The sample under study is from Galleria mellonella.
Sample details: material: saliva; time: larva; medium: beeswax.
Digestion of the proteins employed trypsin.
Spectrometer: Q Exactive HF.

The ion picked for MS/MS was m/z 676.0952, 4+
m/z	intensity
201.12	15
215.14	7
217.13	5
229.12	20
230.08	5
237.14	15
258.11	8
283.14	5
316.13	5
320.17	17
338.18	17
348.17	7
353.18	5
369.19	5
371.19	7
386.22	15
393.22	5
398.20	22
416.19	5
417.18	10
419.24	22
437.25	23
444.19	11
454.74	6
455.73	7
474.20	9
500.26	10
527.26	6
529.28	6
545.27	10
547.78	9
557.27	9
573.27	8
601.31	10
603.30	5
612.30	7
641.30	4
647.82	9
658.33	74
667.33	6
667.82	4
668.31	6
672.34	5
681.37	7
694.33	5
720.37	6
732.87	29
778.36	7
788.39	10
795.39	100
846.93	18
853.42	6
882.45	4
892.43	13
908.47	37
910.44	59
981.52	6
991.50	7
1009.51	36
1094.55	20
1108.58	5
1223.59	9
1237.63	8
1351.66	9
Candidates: {"VHTVPFGDGVVELGAEWIHGTNPNR": "firm"}
Modified residues: none
Theoretical neutral mass: 2700.3408 Da
Mass error: +4.0 ppm
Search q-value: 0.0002
From protein: Spermine oxidase-like isoform X1 (LOC113512265, A0ABM3MA58)
Position in protein: 75-99
Species: Galleria mellonella
Measured neutral mass: 2700.352 Da
Stretches of unproven order: V1-H2, P5-F6, G7-D8, P23-R25
Peak annotations: 201.12 (int. TV), 229.12 (int. VE), 230.08 (int. GDG), 237.14 (b2), 258.11 (int. GAE), 316.13 (int. EW), 320.17 (b3-H2O), 338.18 (b3), 369.19 (y3-NH3), 371.19 (int. DGVV), 386.22 (y3), 398.20 (y7++), 417.18 (int. PFGD), 419.24 (b4-H2O), 437.25 (b4), 444.19 (int. GAEW), 454.74 (y8++), 455.73 (b9++), 474.20 (int. PFGDG), 500.26 (y4), 547.78 (y9++), 573.27 (int. PFGDGV), 601.31 (y5), 603.30 (y10-H2O++), 612.30 (y10++), 641.30 (y6-NH3), 647.82 (y11++), 658.33 (y6), 681.37 (b6), 732.87 (y13++), 778.36 (y7-NH3), 788.39 (y14-H2O++), 795.39 (y7), 846.93 (y15++), 853.42 (b8), 882.45 (a9), 892.43 (b9-H2O), 908.47 (y8), 910.44 (b9), 981.52 (a10), 991.50 (b10-H2O), 1009.51 (b10), 1094.55 (y9), 1108.58 (b11), 1223.59 (y10), 1237.63 (b12), 1351.66 (y12)